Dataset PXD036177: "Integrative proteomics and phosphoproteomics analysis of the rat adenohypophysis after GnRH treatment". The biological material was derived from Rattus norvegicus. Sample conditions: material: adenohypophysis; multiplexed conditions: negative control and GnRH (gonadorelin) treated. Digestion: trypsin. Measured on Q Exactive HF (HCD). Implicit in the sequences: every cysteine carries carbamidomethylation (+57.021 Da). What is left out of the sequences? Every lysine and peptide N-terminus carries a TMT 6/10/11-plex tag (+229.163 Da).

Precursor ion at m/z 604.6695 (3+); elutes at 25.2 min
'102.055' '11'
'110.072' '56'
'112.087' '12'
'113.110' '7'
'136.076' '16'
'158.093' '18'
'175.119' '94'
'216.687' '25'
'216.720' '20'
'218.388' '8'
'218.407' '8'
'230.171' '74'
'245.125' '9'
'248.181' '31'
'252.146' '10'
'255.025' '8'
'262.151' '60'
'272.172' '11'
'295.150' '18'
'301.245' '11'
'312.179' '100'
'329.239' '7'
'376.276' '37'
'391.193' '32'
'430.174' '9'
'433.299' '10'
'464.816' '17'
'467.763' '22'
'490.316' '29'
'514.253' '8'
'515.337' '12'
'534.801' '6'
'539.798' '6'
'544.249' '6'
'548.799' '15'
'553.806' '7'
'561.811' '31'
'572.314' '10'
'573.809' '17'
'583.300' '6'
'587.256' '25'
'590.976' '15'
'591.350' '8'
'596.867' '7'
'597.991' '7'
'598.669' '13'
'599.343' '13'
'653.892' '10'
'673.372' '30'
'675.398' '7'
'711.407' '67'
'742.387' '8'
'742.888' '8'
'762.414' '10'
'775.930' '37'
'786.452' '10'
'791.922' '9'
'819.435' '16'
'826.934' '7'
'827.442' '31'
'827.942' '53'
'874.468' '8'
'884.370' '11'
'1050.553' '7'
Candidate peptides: {"VKLETYNDESR": "99%"}
Theoretical neutral mass: 1810.9831 Da
Precursor error: +2.0 ppm
Share of listed intensity explained: 42%
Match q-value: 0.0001
Protein: Replication protein A subunit (Rpa1, Q7TP21)
Organism: Rattus norvegicus
Observed mass: 1810.987 Da
Residues the ladder does not order: K2-E4
Fragment annotation:
102.055	imm(E)
112.087	imm(R-NH3)
136.076	imm(Y)
158.093	y1-NH3+
175.119	y1+
230.171	tag ion
245.125	y2-NH3+
262.151	y2+
301.245	a1+
329.239	b1+
391.193	y3+
464.816	b4++
515.337	b5++
596.867	b6++
598.669	prec-H2O+++
653.892	b7++
711.407	b8++
742.387	y10++
742.888	y10++ iso1
775.930	b9++
819.435	b10++
884.370	y7+